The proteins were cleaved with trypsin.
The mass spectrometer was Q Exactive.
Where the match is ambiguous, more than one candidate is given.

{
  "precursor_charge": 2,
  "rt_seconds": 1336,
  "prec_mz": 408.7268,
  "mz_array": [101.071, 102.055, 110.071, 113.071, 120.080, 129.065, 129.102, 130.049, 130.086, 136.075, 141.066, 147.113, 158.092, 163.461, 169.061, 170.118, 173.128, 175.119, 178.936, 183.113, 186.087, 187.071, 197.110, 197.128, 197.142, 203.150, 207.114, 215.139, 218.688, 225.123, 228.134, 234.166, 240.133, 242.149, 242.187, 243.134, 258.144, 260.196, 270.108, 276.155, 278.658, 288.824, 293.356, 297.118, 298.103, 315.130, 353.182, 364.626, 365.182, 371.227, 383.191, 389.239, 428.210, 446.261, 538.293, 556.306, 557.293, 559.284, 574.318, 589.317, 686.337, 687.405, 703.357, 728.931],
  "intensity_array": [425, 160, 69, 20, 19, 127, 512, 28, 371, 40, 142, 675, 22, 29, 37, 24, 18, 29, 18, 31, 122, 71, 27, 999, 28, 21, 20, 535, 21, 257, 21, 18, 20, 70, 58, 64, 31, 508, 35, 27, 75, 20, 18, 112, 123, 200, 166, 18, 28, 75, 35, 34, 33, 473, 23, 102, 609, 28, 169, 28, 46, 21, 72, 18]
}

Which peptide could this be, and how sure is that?
ELQGEIK
Confidence in the match: fairly high

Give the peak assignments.
imm Q 101.071
a1 102.055
y1-H2O 129.102
y1-NH3 130.086
y1 147.113
QG-CO internal 158.092
GE-H2O internal 169.061
QG internal 186.087
GE internal 187.071
a2 215.139
b2-H2O 225.123
LQ internal 242.149
y2-H2O 242.187
b2 243.134
y2 260.196
y5-H2O^2+ 278.658
QGE-H2O internal 297.118
QGE internal 315.130
b3-H2O 353.182
y3-H2O 371.227
y3 389.239
b4 428.210
y4 446.261
y5-H2O 556.306
y5-NH3 557.293
y5 574.318
y6 687.405